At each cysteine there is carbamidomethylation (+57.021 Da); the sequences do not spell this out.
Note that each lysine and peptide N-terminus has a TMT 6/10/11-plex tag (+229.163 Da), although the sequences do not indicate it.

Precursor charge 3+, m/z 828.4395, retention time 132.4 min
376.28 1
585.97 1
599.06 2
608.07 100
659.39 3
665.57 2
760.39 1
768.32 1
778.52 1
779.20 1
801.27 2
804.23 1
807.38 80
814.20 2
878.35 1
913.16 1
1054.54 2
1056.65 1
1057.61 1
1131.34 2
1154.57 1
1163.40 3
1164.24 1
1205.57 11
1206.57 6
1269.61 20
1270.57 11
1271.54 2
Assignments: y1 = 376.28; y7-H2O++ = 599.06; y7++ = 608.07; y4 = 659.39; b7 = 1154.57; b8 = 1269.61; b8 iso1 = 1270.57
Call: M[Oxidation]CEIVFEDPKTPGEK (confidence 99%)
PTMs: oxidation on M1
Formula: C101[13C]12H182N21[15N]3O33S2
Backbone bonds with an ion: 4 of 14
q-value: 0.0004
Neutral mass: 2482.297 Da
Order taken from the database: M1-E7, P9-T11, P12-E14

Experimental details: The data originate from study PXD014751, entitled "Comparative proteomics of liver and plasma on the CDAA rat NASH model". This one is from Rattus norvegicus. Conditions of this sample: strain: Han Wistar (RjHan:WI); time: 12 weeks on diet; diet: CDAA and CSAA animals mixed in one TMT plex. Peptides were produced with trypsin as the protease. MS instrument: Orbitrap Fusion Lumos | fragmentation: CID. Fragment tolerance: 0.5 m/z.